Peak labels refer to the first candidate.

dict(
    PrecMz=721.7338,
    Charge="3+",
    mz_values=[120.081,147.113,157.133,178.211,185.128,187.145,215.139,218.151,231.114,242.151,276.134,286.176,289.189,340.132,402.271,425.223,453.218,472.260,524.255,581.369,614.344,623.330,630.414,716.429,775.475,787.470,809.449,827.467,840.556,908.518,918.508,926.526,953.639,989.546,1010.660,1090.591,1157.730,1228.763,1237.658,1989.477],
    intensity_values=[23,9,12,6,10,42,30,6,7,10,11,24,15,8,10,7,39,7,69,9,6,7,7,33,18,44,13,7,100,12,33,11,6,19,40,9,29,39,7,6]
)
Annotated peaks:
y1	147.113
y2	218.151
y3	289.189
y4	402.271
y7	716.429
y8	787.470
y9	918.508
y10	989.546
y11	1090.591
y12	1237.658
b2	185.128
b3	242.151
b9	827.467
b10	926.526
b9-H2O	809.449
b10-H2O	908.518
a2	157.133
imm. F	120.081
Candidate peptides:
* ALGLQATATVFTAMASQVLAAK (99%)
Mods: none; Chemical formula: C96H163N25O29S; Precursor error: +1.2 ppm; Share of listed intensity explained: 35%; Backbone bonds with an ion: 13 of 21; Protein: Uncharacterized protein LOC113506349 (LOC113506349, A0A7E5WXH1); Organism: Trichoplusia ni

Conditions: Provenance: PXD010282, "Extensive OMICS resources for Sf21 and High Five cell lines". The study covers Spodoptera frugiperda and Trichoplusia ni. Sample conditions: strain: High Five; material: cells; extract: tryptic peptides, high pH reversed-phase prefractionated; method: MaxQuant Andromeda peak list, HCD FTMS. The protease used was trypsin. Fragment m/z values are singly charged equivalents where a charge could be assigned, and as recorded otherwise.